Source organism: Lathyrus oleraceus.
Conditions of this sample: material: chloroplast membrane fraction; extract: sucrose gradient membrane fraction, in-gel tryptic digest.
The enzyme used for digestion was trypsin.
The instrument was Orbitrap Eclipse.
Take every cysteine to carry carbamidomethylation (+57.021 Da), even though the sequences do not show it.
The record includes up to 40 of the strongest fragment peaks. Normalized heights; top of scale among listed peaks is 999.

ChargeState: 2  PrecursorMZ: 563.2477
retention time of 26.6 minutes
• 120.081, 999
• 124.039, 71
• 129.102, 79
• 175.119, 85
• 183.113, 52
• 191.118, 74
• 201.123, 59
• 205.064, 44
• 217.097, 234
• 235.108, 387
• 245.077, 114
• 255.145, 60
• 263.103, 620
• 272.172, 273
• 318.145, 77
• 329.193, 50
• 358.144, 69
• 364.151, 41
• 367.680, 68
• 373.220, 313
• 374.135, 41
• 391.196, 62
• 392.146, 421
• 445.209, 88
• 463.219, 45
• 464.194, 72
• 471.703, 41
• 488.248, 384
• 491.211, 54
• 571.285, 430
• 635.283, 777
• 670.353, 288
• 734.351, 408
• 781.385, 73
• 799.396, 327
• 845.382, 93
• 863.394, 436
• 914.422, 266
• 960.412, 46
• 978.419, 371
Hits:
  FDEVM[Oxidation]DTPR	0.99
Molecular formula: C47H72N12O18S
Calculated mass: 1124.4808 Da
Precursor mass error: +0.0 ppm
Marked peaks: 175.119 = y1+ | 272.172 = y2+ | 373.220 = y3+ | 488.248 = y4+ | 635.283 = y5+ | 318.145 = y5++ | 734.351 = y6+ | 367.680 = y6++ | 863.394 = y7+ | 978.419 = y8+ | 263.103 = b2+ | 392.146 = b3+ | 491.211 = b4+ | 255.145 = y2-NH3+ | 571.285 = y5-CH4SO+ | 670.353 = y6-CH4SO+ | 799.396 = y7-CH4SO+ | 845.382 = y7-H2O+ | 914.422 = y8-CH4SO+ | 960.412 = y8-H2O+ | 374.135 = b3-H2O+ | 235.108 = a2+ | 364.151 = a3+ | 463.219 = a4+ | 245.077 = int DE | 120.081 = imm(F)